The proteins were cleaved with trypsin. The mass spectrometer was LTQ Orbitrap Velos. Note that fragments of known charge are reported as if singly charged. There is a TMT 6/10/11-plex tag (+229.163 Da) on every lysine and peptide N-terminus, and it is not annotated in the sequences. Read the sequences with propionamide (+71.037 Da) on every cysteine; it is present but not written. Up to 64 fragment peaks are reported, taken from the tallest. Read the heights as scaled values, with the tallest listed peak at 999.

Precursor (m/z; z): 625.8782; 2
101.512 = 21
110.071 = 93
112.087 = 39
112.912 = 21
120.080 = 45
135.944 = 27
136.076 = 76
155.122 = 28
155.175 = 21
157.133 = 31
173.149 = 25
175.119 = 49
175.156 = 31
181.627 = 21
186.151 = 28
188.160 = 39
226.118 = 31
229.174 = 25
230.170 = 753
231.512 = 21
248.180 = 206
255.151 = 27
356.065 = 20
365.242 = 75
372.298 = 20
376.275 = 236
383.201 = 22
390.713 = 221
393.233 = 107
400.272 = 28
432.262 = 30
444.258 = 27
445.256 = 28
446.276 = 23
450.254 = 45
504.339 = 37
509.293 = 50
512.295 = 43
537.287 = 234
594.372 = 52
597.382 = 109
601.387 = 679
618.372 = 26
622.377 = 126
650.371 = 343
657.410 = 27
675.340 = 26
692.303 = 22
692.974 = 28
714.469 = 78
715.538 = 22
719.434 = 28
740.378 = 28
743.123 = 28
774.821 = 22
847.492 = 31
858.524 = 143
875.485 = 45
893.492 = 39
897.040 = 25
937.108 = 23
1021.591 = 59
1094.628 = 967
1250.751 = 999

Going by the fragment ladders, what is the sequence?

Precursor (2+) at m/z 625.8782: neutral mass 1249.742 Da.

Series: y; read from: C-terminus; start: water plus a proton (19.018):
y1 376.275: +357.257 = K(+229.16)
y2 504.339: +128.064 = Q
y3 601.387: +97.048 = P
y4 714.469: +113.082 = L/I
y6 858.524: +144.055 = a gap (could be G + S, in either order)
MH+ - last y ion: 392.23 = Y with the terminal +229.16

b ladder, starting at 1.007 for a proton, read from the N-terminus:
b1 393.233: +392.226 = Y with the terminal +229.16
b2 450.254: +57.021 = G
b3 537.287: +87.033 = S
b4 650.371: +113.084 = L/I
b6 875.485: +225.114 = a gap (could be P + Q, in either order)
Gap from the last b ion to MH+ - H2O: 357.25 = K(+229.16)

Match: YGSLPQK, calculated mass 1249.744 Da. The ladders do not distinguish L from I.

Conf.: 99%
Assignments:
136.076	imm. Y
230.170	cleaved tag
365.242	a1
376.275	y1
393.233	b1
450.254	b2
504.339	y2
509.293	a3
537.287	b3
601.387	y3
622.377	a4
650.371	b4
714.469	y4
847.492	a6
858.524	y6
875.485	b6
1250.751	precursor